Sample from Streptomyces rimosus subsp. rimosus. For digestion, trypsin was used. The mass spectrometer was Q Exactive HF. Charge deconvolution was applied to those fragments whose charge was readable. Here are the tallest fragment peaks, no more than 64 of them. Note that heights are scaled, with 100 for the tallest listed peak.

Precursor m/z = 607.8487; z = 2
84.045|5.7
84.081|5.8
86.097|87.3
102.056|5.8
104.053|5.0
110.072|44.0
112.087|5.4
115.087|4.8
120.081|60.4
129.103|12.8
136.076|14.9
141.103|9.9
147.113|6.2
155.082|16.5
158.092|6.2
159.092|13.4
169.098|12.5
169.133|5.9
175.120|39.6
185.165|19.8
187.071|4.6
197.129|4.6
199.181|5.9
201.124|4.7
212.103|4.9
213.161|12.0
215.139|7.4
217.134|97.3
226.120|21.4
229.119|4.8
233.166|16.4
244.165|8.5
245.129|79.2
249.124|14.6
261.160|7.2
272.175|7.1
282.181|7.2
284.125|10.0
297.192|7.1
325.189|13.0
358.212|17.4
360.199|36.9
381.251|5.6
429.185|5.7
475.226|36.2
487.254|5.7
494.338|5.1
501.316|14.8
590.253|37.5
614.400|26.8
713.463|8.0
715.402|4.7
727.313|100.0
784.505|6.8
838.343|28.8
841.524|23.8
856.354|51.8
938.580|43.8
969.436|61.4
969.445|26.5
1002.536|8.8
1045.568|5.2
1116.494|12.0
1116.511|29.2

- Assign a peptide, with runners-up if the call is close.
  1. FEPGAVLAAIAR (99%)

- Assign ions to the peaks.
  84.05: imm. E-H2O
86.10: imm. L/I
102.06: imm. E
112.09: imm. R-NH3
120.08: imm. F
158.09: y(1)-NH3
175.12: y(1)
226.12: int PGA
249.12: a(2)
284.13: int EPG
325.19: int PGAV
501.32: y(5)
614.40: y(6)
713.46: y(7)
784.51: y(8)
841.52: y(9)
938.58: y(10)